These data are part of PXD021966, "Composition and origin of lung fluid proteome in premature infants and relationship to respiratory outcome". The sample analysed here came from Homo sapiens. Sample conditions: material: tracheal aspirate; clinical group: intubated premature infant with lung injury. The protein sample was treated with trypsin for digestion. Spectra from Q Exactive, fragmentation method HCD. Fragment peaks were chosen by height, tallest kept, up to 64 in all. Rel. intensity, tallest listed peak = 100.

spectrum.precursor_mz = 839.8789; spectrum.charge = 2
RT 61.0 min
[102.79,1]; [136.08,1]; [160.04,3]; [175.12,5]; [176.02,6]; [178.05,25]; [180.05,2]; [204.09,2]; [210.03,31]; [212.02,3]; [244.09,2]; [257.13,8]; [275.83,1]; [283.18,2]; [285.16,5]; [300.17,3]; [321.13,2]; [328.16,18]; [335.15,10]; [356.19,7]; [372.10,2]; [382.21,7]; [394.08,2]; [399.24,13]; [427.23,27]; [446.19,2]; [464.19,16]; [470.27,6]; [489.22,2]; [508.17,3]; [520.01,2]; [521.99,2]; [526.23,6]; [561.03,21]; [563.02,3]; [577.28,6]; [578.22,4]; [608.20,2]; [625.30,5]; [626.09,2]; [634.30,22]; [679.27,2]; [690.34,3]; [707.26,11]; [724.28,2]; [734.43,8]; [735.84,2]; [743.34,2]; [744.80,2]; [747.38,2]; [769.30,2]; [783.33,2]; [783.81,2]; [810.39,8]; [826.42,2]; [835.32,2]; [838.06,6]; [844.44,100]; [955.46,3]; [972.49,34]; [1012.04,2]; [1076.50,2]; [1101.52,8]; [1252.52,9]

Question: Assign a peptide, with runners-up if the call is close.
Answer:
* AAGGAVC(triox)EQPLGLEC(cam)R (90%)

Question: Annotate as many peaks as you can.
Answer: y7 at 844.44 | y8 at 972.49 | b6 at 427.23 | y5 at 634.30 | b5 at 328.16 | y3 at 464.19 | a6 at 399.24 | b8 at 707.26 | y2 at 335.15 | y10 at 1252.52 | b4 at 257.13 | y9 at 1101.52 | y4 at 577.28 | y1 at 175.12 | internal GGAV at 285.16 | b7 at 578.22 | internal VC(triox)EQ at 508.17 | a5 at 300.17 | y8-NH3 at 955.46 | y7-H2O at 826.42 | y6 at 747.38 | b9 at 835.32 | a8 at 679.27 | y3-H2O at 446.19

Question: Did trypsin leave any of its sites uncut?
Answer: None.

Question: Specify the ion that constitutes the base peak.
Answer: m/z 844.44 is labelled y7, which refers to the last 7 residues (PLGLECR), charge 1+.

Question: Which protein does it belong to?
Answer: Mucin-5B (MUC5B, Q9HC84), residues 2346 to 2361.

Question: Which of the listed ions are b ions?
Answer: b4, b5, b6, b7, b8 and b9.